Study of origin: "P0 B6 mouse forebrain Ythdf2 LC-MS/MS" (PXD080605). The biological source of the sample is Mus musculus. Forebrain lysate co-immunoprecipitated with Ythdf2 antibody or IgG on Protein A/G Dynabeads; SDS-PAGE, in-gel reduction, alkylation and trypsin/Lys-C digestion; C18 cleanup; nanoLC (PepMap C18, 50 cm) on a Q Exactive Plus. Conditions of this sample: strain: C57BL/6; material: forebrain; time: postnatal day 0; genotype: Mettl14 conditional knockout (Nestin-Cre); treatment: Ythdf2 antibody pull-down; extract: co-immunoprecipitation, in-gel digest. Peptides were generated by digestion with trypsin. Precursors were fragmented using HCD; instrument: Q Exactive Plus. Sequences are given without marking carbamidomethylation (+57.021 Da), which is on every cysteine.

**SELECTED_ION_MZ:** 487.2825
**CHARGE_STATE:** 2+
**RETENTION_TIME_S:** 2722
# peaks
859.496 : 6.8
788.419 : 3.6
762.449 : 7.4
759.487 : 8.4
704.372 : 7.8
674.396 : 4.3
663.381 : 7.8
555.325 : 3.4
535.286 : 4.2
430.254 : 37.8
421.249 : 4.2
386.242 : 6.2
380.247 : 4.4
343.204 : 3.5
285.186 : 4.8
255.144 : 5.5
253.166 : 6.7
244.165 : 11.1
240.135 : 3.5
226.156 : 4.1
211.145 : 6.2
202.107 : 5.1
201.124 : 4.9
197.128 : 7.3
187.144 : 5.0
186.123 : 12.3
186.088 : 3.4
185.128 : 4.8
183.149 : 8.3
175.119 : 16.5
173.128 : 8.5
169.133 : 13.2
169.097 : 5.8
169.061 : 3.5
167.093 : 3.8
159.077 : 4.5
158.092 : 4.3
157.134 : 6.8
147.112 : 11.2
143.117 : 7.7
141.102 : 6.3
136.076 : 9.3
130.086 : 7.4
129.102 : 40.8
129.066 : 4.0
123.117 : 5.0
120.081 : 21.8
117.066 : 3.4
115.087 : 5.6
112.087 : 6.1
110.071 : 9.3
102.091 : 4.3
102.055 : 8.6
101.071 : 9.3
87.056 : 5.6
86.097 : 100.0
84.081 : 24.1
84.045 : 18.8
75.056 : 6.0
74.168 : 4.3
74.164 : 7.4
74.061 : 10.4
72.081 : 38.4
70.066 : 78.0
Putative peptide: no reliable match